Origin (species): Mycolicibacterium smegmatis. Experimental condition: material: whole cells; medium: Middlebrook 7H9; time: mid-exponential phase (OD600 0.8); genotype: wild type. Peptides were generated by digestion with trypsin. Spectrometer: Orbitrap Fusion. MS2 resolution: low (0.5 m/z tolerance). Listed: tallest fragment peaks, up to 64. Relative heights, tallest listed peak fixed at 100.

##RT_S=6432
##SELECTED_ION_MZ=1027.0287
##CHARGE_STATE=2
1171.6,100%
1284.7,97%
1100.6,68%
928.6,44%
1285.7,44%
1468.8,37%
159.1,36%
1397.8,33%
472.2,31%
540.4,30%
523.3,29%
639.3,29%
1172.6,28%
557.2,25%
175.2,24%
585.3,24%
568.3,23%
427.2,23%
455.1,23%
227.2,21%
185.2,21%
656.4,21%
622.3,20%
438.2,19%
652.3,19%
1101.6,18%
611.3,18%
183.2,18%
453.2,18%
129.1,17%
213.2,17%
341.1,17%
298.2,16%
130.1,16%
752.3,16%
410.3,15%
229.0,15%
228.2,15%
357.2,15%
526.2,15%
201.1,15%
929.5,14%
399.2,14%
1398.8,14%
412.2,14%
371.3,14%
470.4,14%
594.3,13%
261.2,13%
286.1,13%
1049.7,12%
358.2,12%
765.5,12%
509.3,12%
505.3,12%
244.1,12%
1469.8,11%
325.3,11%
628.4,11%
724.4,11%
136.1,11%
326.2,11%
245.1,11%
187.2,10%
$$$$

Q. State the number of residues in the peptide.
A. Length: 19 residues.

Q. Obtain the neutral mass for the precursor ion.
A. The value is 2052.043 Da, the product of (m/z − 1.00728) and 2.

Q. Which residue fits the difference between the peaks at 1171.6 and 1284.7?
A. Between the peaks lies a gap of 113.1, matching leucine or isoleucine (L/I), for which the residue mass is 113.1.

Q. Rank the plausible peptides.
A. WGNNIAILAGDYLFATASR
Posterior probability: 99%

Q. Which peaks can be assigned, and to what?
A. [(1171.6, "y11"), (1284.7, "y12"), (1100.6, "y10"), (928.6, "y8"), (1285.7, "y12 iso1"), (1468.8, "y14"), (1397.8, "y13"), (472.2, "b4"), (639.3, "b6-NH3"), (1172.6, "y11 iso1"), (557.2, "a5"), (175.2, "y1"), (585.3, "b5"), (568.3, "b5-NH3"), (455.1, "b4-NH3"), (656.4, "b6"), (652.3, "y6"), (1101.6, "y10 iso1"), (341.1, "b3-NH3"), (752.3, "b7-NH3"), (929.5, "y8 iso1"), (1398.8, "y13 iso1"), (358.2, "b3"), (765.5, "y7"), (505.3, "y5"), (244.1, "b2"), (1469.8, "y14 iso1"), (628.4, "a6"), (136.1, "imm. Y")]

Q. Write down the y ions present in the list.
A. y1, y5, y6, y7, y8, y10, y11, y12, y13 and y14.

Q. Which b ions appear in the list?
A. b2, b3, b4, b5 and b6.

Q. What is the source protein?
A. Bifunctional short chain isoprenyl diphosphate synthase (MSMEG_1133, A0QRI9), residues 110 to 128; number of other genes with the same peptide: 1.